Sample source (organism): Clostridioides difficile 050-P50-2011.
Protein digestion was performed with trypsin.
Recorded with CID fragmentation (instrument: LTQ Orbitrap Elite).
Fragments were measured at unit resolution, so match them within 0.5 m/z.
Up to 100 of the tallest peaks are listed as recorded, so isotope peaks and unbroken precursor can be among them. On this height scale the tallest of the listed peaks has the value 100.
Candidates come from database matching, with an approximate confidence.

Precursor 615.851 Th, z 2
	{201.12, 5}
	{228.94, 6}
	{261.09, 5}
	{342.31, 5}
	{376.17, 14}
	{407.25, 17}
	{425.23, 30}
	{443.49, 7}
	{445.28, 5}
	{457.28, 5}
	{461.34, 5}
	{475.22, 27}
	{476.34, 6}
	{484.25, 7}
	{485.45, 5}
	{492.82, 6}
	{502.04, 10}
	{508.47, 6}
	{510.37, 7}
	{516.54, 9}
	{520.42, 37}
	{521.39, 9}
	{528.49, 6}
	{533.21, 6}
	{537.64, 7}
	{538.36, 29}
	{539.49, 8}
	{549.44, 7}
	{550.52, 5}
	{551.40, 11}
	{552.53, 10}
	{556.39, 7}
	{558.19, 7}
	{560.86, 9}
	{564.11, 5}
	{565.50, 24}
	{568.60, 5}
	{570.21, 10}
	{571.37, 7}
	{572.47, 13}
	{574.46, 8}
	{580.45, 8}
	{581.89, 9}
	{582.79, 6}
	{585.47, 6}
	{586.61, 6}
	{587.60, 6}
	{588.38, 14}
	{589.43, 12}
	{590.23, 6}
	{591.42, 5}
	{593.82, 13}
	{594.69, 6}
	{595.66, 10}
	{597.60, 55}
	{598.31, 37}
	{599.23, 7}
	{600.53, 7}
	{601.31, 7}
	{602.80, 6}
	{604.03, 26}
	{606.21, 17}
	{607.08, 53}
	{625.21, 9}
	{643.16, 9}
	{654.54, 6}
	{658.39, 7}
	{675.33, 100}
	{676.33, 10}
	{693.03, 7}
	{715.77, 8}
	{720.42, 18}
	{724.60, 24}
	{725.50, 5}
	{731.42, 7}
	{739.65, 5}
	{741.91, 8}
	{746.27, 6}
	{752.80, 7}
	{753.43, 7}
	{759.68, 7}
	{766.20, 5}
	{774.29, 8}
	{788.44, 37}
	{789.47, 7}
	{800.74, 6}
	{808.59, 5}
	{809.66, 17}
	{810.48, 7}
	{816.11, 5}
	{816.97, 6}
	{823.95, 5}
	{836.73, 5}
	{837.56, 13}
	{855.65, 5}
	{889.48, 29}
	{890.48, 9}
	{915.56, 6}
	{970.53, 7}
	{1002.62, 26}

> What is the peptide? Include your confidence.
EVLTISIVDNK
Probability correct: 0.99

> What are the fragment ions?
y6 (675.33), precursor-H2O^2+ (607.08), y7 (788.44), b4-H2O (425.23), y8 (889.48), b5-H2O (538.36), y4 (475.22), y9 (1002.62), y3 (376.17), y5 (588.38), b8-H2O (837.56), y10^2+ (551.40), y6 iso1 (676.33), y9^2+ (502.04), y8 iso1 (890.48), b5-H2O iso1 (539.49), y7 iso1 (789.47), b5 (556.39), b9 (970.53), y4 iso1 (476.34), y2 (261.09), y4-H2O (457.28), a2 (201.12), b8 (855.65), b3 (342.31)

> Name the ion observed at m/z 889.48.
m/z 889.48 is due to y8, that is, the last 8 residues (TISIVDNK), charge 1+.

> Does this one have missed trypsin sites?
No missed cleavages.

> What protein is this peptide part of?
Lipoprotein (SAMEA1710456_00596, A0AAX3GX70), residues 212 to 222; the same sequence is also encoded elsewhere (other genes: 2).

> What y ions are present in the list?
y2, y3, y4, y5, y6, y7, y8, y9 and y10.